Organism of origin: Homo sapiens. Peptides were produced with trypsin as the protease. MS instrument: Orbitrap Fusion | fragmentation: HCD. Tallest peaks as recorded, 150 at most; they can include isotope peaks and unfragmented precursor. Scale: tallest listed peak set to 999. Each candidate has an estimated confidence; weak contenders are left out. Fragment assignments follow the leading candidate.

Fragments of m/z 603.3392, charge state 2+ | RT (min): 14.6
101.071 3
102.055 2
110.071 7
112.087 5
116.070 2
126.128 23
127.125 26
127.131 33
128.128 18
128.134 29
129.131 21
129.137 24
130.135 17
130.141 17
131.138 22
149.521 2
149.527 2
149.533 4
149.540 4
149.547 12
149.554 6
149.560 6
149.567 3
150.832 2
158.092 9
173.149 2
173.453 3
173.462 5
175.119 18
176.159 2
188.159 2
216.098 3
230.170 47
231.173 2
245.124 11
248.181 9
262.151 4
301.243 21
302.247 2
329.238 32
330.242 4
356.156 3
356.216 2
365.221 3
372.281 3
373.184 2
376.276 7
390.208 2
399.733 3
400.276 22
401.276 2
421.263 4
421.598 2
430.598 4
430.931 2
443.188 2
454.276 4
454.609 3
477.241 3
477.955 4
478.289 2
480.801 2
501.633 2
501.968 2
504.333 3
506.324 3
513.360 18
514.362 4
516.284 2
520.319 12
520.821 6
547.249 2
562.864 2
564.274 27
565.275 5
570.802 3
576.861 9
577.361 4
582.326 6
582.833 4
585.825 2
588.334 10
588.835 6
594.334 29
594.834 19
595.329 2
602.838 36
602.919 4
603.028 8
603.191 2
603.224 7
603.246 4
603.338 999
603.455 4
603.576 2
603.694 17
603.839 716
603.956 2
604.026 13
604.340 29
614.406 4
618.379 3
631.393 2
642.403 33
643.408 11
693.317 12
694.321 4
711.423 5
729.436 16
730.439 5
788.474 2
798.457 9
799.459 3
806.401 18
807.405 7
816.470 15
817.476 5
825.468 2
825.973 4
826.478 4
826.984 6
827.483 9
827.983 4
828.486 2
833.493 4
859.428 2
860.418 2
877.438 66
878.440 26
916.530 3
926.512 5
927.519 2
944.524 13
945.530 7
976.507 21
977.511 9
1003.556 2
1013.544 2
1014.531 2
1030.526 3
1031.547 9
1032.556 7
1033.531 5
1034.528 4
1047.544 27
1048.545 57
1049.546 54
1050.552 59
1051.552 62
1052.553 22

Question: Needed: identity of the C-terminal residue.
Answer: Arginine, R.

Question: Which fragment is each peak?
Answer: 175.119 = y1 +R, 262.151 = y2 +S, 390.208 = y3 +Q, 477.241 = y4 +S, 564.274 = y5 +S, 693.317 = y6 +E, 806.401 = y7 +L, 877.438 = y8 +A, 329.238 = b1 +[+229.1629]-V, 400.276 = b2 +A, 513.360 = b3 +L, 642.403 = b4 +E, 729.436 = b5 +S, 816.470 = b6 +S, 944.524 = b7 +Q, 158.092 = y1-17, 245.124 = y2-17, 373.184 = y3-17, 547.249 = y5-17, 859.428 = y8-18, 860.418 = y8-17, 711.423 = b5-18, 798.457 = b6-18, 926.512 = b7-18, 1013.544 = b8-18, 1014.531 = b8-17, 301.243 = a1, 372.281 = a2, 614.406 = a4, 788.474 = a6, 916.530 = a7, 594.334 = precursor-18^2, 603.338 = precursor^2, 216.098 = int SQ, 101.071 = imm(Q), 102.055 = imm(E), 112.087 = imm(R-17), 230.170 = whole tag, 126.128 = reporter, 127.125 = reporter, 127.131 = reporter, 128.128 = reporter, 128.134 = reporter, 129.131 = reporter, 129.137 = reporter, 130.135 = reporter, 130.141 = reporter, 131.138 = reporter, 231.173 = whole tag 13C, 302.247 = a1 13C, 330.242 = b1 13C, 401.276 = b2 13C, 514.362 = b3 13C, 565.275 = y5 13C, 594.834 = precursor-18^2 13C, 643.408 = b4 13C, 694.321 = y6 13C, 730.439 = b5 13C, 799.459 = b6-18 13C, 807.405 = y7 13C, 817.476 = b6 13C, 878.440 = y8 13C, 927.519 = b7-18 13C, 945.530 = b7 13C

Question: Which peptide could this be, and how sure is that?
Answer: [+229.1629]-VALESSQSR
Conf.: near certain, 99%